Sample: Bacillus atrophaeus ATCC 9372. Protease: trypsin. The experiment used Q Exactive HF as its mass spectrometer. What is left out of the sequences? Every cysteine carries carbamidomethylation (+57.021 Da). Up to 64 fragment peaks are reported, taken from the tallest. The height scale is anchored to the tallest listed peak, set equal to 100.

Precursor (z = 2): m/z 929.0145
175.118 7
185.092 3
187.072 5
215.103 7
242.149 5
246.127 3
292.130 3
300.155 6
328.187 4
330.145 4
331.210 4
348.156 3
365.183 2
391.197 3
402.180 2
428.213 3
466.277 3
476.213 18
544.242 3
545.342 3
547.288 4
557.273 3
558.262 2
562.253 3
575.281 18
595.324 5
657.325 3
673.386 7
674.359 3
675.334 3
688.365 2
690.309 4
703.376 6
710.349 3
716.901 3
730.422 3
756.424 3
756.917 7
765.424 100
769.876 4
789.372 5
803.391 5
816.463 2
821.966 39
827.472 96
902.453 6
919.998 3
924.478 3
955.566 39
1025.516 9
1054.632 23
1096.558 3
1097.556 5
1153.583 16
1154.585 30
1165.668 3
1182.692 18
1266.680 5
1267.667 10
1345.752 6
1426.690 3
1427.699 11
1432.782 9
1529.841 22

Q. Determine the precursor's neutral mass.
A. With 1.00728 as the proton mass, (m/z − 1.00728) × 2 = 1856.014 Da.

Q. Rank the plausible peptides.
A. {"VDIPSYQVKPGQTIGVR": "almost certain, 99%"}

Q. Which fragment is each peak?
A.
765.424 → y14++
827.472 → y8
955.566 → y9
821.966 → y15++
1054.632 → y10
1529.841 → y14
1182.692 → y11
575.281 → internal-PSYQV
476.213 → internal-PSYQ
1432.782 → y13
673.386 → y6
215.103 → b2
756.917 → y14-NH3++
175.118 → y1
902.453 → b8
703.376 → internal-PSYQVK
1345.752 → y12
803.391 → b7
330.145 → internal-PSY-H2O
328.187 → b3
331.210 → y3
919.998 → p-H2O++
675.334 → b6
1165.668 → y11-NH3
185.092 → internal-PS
292.130 → internal-YQ
348.156 → internal-PSY
545.342 → y5
730.422 → y7
657.325 → b6-H2O
716.901 → y13++
756.424 → y14-H2O++
391.197 → internal-YQV
Looks chimeric with: GELQCIGATTLDEYRK (2+), giving b2 187.072, b3 300.155, b4 428.213, y3 466.277, y5 710.349, y7 924.478, y9 1096.558, y10 1153.583, y12 1426.690